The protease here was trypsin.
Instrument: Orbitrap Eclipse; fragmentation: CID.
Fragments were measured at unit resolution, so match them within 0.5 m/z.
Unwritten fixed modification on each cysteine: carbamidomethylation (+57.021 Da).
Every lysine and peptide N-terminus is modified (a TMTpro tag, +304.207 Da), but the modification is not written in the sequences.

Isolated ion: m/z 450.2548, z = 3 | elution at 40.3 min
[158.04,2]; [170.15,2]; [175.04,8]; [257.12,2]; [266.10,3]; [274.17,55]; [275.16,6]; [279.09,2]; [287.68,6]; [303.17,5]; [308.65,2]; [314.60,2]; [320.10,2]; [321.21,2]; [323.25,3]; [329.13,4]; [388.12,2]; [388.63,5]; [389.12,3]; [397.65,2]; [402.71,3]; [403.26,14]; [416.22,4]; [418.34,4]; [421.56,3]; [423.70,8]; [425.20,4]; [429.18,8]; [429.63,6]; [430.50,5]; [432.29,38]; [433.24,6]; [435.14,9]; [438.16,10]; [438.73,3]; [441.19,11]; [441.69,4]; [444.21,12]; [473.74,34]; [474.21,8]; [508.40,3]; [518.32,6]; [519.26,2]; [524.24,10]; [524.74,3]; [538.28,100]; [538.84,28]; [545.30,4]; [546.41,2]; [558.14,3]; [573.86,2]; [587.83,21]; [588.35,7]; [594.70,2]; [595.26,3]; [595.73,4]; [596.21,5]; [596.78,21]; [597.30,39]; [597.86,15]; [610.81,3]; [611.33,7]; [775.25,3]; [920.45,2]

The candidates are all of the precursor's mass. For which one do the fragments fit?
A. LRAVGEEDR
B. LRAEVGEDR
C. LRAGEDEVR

It is C, LRAGEDEVR.

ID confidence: 99%
Fragment annotation: 175.04 = y1+; 274.17 = y2+; 403.26 = y3+; 518.32 = y4+; 775.25 = y7+; 418.34 = b1+; 416.22 = b5++; 473.74 = b6++; 538.28 = b7++; 587.83 = b8++; 257.12 = y2-NH3+; 444.21 = parent-H2O+++; 519.26 = y4+ 13C